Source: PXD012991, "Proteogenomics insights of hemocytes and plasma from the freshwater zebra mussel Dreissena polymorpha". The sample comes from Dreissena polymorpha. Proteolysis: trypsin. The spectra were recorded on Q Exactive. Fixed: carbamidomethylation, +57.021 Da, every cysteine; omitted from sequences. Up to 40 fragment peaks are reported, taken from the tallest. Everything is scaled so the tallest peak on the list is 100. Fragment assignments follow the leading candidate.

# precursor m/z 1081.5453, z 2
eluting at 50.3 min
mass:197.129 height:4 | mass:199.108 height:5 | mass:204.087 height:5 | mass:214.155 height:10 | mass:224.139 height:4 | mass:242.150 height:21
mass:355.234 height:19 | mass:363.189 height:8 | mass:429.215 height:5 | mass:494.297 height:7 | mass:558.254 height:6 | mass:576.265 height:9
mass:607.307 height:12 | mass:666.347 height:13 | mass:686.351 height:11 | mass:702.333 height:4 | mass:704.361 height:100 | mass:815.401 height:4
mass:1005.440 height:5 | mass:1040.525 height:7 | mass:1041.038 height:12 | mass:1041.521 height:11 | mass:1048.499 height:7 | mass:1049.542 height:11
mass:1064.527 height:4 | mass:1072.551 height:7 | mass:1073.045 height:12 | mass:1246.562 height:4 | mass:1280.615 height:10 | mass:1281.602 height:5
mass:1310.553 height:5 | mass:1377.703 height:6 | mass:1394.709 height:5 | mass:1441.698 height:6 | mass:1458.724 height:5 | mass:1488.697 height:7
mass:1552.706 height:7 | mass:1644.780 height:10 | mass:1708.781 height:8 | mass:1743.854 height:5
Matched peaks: 214.155 (a2), 224.139 (b2-H2O), 242.150 (b2), 355.234 (b3), 363.189 (y3), 429.215 (int. PPFS), 494.297 (b5-NH3), 558.254 (int. PPFSE), 607.307 (y5), 686.351 (y6-H2O), 704.361 (y6), 815.401 (y7-H2O), 1048.499 (y9), 1049.542 (p-CH4SO 2+), 1072.551 (p-H2O 2+), 1073.045 (p-H2O 2+ iso1), 1246.562 (y11-CH4SO), 1310.553 (y11), 1441.698 (b13-NH3), 1458.724 (b13), 1488.697 (y13-CH4SO), 1552.706 (y13), 1644.780 (y15-CH4SO), 1708.781 (y15), 1743.854 (y16-CH4SO)
First choice: QLIVGVNKM(ox)DNTEPPFSEK - 99%
PTMs: oxidation on M9
Error: +1.6 ppm
Bonds covered: 9 of 18
Measured neutral mass: 2161.076 Da
Order not shown by the fragments: Q1-L2, G5-V6, N7-K8, M9-D10, N11-E13, P15-F16, S17-K19